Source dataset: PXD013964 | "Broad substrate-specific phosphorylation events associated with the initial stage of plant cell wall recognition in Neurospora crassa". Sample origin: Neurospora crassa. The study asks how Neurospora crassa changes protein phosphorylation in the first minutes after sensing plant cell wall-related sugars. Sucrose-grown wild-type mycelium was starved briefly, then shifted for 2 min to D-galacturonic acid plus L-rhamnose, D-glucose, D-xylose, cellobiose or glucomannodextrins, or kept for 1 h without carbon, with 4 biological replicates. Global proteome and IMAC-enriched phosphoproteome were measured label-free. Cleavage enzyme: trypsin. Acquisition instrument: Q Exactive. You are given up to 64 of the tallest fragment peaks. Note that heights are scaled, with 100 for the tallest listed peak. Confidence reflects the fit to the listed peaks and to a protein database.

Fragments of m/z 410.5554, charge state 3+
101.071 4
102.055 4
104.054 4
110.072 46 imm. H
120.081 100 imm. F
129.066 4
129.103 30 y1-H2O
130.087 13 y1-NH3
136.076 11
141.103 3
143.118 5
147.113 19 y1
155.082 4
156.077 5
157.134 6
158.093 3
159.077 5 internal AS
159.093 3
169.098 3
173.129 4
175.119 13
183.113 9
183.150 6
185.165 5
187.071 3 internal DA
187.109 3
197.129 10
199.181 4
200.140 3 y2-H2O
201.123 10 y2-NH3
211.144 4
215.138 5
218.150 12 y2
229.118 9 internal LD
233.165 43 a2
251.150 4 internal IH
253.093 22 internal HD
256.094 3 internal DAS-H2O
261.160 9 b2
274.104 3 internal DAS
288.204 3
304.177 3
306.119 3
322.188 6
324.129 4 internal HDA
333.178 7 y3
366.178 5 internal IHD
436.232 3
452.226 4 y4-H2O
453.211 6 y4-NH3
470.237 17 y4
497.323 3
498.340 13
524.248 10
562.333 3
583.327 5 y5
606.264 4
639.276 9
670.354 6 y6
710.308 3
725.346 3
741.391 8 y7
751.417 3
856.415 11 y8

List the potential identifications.
IFLDASIHDAK (0.99)

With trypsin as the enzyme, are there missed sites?
No missed sites.

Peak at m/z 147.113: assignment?
The peak at m/z 147.113 comes from y1, that is, the last residue (K), charge 1+.